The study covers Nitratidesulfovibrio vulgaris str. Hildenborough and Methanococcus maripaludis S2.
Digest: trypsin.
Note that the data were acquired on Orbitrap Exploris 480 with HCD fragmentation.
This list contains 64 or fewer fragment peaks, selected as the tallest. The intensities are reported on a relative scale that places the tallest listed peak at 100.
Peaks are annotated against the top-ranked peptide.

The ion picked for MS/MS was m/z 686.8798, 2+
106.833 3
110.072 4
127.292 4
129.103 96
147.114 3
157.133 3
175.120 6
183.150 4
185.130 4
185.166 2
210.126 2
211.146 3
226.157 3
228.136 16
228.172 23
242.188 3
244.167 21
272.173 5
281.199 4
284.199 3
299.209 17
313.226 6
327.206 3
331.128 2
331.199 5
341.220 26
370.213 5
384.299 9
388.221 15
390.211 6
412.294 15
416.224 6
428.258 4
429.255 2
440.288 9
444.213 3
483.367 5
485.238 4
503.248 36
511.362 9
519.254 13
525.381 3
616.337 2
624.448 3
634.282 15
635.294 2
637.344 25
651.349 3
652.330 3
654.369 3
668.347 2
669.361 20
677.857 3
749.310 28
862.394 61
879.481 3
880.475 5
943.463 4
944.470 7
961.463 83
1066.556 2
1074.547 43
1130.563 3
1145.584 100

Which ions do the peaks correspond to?
175.12 (y1 +R), 390.21 (y4 +GGT), 519.25 (y5 +E), 634.28 (y6 +D), 749.31 (y7 +D), 862.39 (y8 +I), 961.46 (y9 +V), 1074.55 (y10 +I), 1145.58 (y11 +A), 637.34 (y12²⁺ +K), 228.17 (b2 +VK), 299.21 (b3 +A), 412.29 (b4 +I), 511.36 (b5 +V), 624.45 (b6 +I), 211.15 (b2-NH3), 281.20 (b3-H2O), 384.30 (a4), 483.37 (a5), 157.13 (int. AI-CO), 185.13 (int. AI), 284.20 (int. AIV), 313.23 (int. KAI)

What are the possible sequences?
VKAIVIDDEGGTR
Assignment confidence: 99%
Close rivals: none in contention

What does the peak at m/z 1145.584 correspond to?
m/z 1145.584 = y11; the last 11 residues (AIVIDDEGGTR), charge 1+.

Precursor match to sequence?
The error is +6.7 ppm relative to the theoretical m/z of 686.8752.